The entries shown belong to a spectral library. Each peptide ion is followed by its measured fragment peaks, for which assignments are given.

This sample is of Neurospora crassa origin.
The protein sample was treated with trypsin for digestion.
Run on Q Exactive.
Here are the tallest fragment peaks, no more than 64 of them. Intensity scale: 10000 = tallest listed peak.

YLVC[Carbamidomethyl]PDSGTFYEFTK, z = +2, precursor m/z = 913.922
277.155 → 10000 b2+
249.160 → 9585 a2+
120.081 → 8130 F immonium
136.076 → 6890 Y immonium
129.103 → 5596 y1-H2O+
191.118 → 4194
219.113 → 3042
159.092 → 2761
175.119 → 2230
856.398 → 2175
147.113 → 2167 y1+
169.098 → 1847
117.103 → 1820
318.178 → 1559
376.226 → 1493 b3+
133.043 → 1481 C(cam) immonium
201.124 → 1477
1291.584 → 1423 y11+
687.337 → 1390 y5+
698.419 → 1377
395.230 → 1337 y3+
260.107 → 1243 int. VC[Carbamidomethyl]
204.135 → 1240
229.118 → 1212
1079.509 → 1126 y9+
414.220 → 1102
248.161 → 1101 y2+
418.218 → 1096
301.151 → 1095
370.138 → 1050
110.072 → 1034
282.181 → 1020
369.175 → 1011
341.182 → 1006
215.138 → 969
226.119 → 963
500.274 → 952
243.133 → 950
306.160 → 932
155.082 → 923
440.179 → 916 int. FYE
185.092 → 895 int. PD-CO
255.109 → 892
1080.450 → 883
286.122 → 882
834.396 → 873 y6+
258.145 → 865
283.140 → 845
130.086 → 842 y1-NH3+
524.267 → 829 y4+
387.166 → 821
213.088 → 809 int. PD
974.500 → 801
102.055 → 797 E immonium
385.190 → 772
184.073 → 765
1194.522 → 747 y10+
992.458 → 740 y8+
217.137 → 718
373.116 → 713 int. C[Carbamidomethyl]PD
1081.430 → 686
173.092 → 663
401.195 → 661
201.087 → 655
Estimated probability: 99%